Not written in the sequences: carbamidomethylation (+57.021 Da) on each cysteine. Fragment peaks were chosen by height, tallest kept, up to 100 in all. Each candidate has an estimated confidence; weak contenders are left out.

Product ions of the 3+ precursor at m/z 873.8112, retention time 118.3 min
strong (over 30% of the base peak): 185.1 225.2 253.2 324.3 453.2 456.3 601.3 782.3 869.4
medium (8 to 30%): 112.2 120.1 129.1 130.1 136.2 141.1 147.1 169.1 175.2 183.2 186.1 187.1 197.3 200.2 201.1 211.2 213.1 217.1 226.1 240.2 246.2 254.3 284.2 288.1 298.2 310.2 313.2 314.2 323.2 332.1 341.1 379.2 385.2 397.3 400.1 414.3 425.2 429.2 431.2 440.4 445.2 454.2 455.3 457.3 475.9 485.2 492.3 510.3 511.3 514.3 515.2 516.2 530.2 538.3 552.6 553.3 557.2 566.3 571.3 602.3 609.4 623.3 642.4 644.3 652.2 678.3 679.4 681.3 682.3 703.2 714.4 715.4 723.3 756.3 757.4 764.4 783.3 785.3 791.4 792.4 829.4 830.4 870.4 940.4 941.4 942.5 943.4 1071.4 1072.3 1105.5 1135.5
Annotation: [(129.1, "y1-H2O"), (147.1, "y1"), (225.2, "a2"), (246.2, "y2"), (253.2, "b2"), (324.3, "b3"), (453.2, "b4"), (454.2, "b4 isotope"), (456.3, "y4"), (457.3, "y4 isotope"), (538.3, "a5"), (566.3, "b5"), (571.3, "y5"), (642.4, "y6"), (681.3, "b6"), (682.3, "b6 isotope"), (756.3, "y7"), (757.4, "y7 isotope"), (764.4, "b7-H2O"), (782.3, "b7"), (783.3, "b7 isotope"), (869.4, "y8"), (870.4, "y8 isotope"), (940.4, "y9"), (941.4, "y9 isotope")]
Potential peptides:
1) (+26)-LIAELDTPAATLSEDLALNADPLVK | probable
Monoisotopic mass: 2618.4055 Da; Precursor mass error: +2.4 ppm; Share of listed intensity explained: 39%; Bonds covered: 14 of 24; Stretches of unproven order: L1-I2, P8-L16, P22-L23

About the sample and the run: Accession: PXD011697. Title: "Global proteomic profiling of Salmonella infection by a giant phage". Sampled organism(s): Salmonella phage SPN3US. The sample: material: cells; medium: M9CA medium with glucose. The proteins had been digested by trypsin. Data were collected on Orbitrap Fusion Lumos. MS2 resolution: low (0.5 m/z tolerance).